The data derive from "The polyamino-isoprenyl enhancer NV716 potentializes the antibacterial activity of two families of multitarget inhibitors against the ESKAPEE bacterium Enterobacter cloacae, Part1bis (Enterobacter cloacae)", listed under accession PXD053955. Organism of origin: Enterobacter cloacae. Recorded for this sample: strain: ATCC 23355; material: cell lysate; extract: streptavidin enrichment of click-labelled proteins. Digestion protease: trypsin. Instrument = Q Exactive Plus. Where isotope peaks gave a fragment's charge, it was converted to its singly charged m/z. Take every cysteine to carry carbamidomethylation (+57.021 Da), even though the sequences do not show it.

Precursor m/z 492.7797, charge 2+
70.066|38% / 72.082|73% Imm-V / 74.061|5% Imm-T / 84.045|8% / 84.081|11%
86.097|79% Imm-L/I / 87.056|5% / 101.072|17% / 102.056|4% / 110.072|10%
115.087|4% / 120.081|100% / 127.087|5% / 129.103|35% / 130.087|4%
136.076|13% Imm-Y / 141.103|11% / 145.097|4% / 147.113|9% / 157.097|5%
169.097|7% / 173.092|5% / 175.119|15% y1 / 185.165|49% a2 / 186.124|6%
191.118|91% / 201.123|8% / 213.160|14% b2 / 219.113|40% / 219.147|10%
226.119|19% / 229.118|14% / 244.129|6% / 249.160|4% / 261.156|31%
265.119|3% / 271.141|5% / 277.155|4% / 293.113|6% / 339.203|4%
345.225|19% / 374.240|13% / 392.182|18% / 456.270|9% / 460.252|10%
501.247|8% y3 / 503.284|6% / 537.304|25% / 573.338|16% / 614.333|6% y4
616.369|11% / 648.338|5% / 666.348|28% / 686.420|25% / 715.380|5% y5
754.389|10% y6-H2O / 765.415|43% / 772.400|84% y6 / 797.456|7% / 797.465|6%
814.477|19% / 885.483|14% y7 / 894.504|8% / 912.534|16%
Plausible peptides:
1. VLGTLYYR: 0.99
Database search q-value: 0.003
Observed mass: 983.545 Da